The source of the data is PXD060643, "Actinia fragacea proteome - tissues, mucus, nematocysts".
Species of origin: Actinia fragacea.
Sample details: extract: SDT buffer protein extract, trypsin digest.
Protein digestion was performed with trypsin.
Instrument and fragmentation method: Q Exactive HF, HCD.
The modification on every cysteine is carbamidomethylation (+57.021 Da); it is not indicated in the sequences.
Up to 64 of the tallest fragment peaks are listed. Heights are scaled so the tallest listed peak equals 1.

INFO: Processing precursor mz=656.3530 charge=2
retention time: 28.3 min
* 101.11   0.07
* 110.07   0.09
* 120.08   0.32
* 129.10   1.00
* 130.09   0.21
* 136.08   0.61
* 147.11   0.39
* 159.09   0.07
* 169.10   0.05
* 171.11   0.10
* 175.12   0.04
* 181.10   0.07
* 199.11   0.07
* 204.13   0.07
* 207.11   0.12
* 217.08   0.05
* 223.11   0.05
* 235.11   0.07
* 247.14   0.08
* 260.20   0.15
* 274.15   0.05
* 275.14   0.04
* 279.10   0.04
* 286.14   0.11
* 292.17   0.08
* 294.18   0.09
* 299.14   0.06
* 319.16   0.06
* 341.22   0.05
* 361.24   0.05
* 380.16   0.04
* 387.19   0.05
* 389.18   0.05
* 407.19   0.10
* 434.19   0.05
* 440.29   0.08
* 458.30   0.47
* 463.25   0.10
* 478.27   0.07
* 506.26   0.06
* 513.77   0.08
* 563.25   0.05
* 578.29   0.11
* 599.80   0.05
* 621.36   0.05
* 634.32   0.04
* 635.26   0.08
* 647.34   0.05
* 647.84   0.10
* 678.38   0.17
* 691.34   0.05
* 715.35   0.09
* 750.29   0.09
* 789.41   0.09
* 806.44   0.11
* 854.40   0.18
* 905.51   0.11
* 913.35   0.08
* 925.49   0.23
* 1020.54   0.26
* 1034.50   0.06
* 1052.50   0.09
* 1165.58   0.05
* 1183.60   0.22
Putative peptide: KYDVQGYPTLK, probability 99%
Elemental formula: C61H94N14O18
Calculated mass: 1310.6871 Da
Precursor mass error: +3.3 ppm
Matched intensity: 67%
Bond coverage: 10 of 10
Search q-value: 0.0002
Observed mass: 1310.691 Da
Order not shown by the fragments: none
Labelled peaks:
101.11 a1
129.10 y1-H2O
130.09 y1-NH3
136.08 Imm-Y
147.11 y1
181.10 int. PT-H2O
199.11 int. PT
260.20 y2
274.15 b2-H2O
275.14 b2-NH3
279.10 int. YD
292.17 b2
361.24 y3
389.18 b3-H2O
407.19 b3
440.29 y4-H2O
458.30 y4
478.27 a4
506.26 b4
621.36 y5
634.32 b5
647.34 p-H2O^2+
647.84 p-NH3^2+
678.38 y6
691.34 b6
789.41 y7-NH3
806.44 y7
854.40 b7
905.51 y8
1020.54 y9
1034.50 b9-H2O
1052.50 b9
1165.58 b10
1183.60 y10
Likely co-fragmented peptide: LGDTPLHSASWK/2 at m/z 656.34, with b2 171.11, b3 286.14, b4 387.19, y5 578.29, y6 715.35, y8 925.49